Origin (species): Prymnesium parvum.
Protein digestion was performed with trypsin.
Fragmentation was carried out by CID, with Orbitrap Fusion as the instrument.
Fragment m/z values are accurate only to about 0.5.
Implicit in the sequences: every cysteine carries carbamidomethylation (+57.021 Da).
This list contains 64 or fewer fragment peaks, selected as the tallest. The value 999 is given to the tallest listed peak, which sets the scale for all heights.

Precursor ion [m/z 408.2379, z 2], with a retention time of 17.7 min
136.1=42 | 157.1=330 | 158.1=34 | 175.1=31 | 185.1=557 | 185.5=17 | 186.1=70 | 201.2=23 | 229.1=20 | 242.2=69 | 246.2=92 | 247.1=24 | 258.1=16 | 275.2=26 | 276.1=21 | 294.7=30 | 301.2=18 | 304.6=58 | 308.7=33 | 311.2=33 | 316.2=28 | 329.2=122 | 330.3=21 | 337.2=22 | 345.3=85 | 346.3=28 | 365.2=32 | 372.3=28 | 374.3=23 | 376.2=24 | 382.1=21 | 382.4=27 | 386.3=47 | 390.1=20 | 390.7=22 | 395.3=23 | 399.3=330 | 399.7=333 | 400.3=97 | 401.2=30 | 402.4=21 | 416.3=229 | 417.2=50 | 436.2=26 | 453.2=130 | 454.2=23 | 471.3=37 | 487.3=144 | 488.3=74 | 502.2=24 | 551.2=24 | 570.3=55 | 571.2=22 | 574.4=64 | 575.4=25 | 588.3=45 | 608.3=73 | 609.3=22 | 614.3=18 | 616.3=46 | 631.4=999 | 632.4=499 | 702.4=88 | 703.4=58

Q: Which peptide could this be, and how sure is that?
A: LAGSAAVAR
How sure: secure

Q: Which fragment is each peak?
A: y1 at 175.1; y2 at 246.2; y3 at 345.3; y4 at 416.3; y5 at 487.3; y6 at 574.4; y7 at 631.4; y8 at 702.4; b2 at 185.1; b3 at 242.2; b4 at 329.2; b6 at 471.3; b7 at 570.3; y2-NH3 at 229.1; y7-NH3 at 614.3; b4-H2O at 311.2; b6-H2O at 453.2; a5 at 372.3; a2 or y1-H2O at 157.1; parent-H2O++ at 399.3; y4 isotope at 417.2; b6-H2O isotope at 454.2; b7 isotope at 571.2; y6 isotope at 575.4; y7 isotope at 632.4

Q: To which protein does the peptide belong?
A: GUN4-like domain-containing protein (AB1Y20_009317, A0AB34K149), residues 79 to 87.

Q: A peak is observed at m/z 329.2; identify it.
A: m/z 329.2, ion b4, the first 4 residues (LAGS), charge 1+.

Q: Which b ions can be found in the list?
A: b2, b3, b4, b6 and b7.

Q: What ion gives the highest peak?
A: m/z 631.4 is due to y7, that is, the last 7 residues (GSAAVAR), charge 1+.